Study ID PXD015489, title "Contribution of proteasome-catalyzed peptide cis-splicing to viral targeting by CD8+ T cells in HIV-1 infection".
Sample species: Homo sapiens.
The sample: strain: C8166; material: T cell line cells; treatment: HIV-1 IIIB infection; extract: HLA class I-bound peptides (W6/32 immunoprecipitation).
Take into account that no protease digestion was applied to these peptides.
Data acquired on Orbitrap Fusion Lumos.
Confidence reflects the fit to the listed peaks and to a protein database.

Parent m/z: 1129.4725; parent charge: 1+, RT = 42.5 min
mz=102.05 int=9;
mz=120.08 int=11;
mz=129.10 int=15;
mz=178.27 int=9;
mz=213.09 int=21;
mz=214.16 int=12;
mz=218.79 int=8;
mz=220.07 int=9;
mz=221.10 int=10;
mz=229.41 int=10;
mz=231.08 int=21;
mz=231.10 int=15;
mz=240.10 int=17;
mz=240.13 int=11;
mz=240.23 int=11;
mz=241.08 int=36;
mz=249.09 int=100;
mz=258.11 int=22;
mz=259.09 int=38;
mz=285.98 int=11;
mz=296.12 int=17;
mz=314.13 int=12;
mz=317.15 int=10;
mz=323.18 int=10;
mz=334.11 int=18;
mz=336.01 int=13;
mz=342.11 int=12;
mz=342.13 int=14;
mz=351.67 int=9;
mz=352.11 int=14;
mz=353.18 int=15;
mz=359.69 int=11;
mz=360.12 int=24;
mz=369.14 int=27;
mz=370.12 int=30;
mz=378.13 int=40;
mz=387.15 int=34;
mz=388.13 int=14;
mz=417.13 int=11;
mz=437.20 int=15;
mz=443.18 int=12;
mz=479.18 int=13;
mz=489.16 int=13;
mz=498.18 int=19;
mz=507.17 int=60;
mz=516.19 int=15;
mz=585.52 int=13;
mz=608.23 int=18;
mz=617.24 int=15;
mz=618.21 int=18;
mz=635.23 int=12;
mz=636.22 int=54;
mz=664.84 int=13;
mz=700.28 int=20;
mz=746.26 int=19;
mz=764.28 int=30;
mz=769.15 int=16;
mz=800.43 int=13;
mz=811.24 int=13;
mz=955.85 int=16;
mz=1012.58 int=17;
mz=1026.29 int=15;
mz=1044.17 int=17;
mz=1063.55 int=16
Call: M(+15.99)TEEEQIAY (prob. 99%)
Modified residues: oxidation on M1; Precursor mass error: +0.6 ppm; Matched intensity: 42%; Bonds covered: 5 of 8; Neutral mass: 1128.465 Da
Ions assigned: 249.09 b2 | 507.17 b4 | 636.22 b5 | 378.13 b3 | 387.15 int EEQ | 764.28 b6 | 370.12 int EEE-H2O | 369.14 int EEQ-H2O | 700.28 b6-CH4SO | 746.26 b6-H2O | 618.21 b5-H2O | 388.13 int EEE | 489.16 b4-H2O | 479.18 a4 | 314.13 b3-CH4SO | 443.18 b4-CH4SO | 221.10 a2 | 102.05 imm E